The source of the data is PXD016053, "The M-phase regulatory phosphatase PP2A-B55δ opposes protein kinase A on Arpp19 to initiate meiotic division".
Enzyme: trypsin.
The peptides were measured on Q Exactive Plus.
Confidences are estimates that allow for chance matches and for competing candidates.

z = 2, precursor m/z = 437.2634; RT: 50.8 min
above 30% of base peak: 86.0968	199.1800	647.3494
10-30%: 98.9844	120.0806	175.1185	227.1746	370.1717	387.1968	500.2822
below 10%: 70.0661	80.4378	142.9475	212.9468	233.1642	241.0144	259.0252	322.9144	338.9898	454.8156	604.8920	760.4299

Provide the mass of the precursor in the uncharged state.
Applying (m/z − 1.00728) × 2 yields 872.512 Da.

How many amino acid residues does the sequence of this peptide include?
A total of 7 residues.

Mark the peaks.
70.0661: immonium P, 86.0968: immonium L/I, 120.0806: immonium F, 175.1185: y(1), 199.1800: a(2), 227.1746: b(2), 370.1717: y(3)-NH3, 387.1968: y(3), 500.2822: y(4), 647.3494: y(5), 760.4299: y(6)

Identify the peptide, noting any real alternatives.
LLFLPDR
Confidence in the match: 99%

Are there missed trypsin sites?
No missed sites.

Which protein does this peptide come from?
Geranylgeranyl transferase type-1 subunit beta (XELAEV_18007995mg, A0A974E2Y0), residues 13 to 19; it is shared, with other genes numbering 3.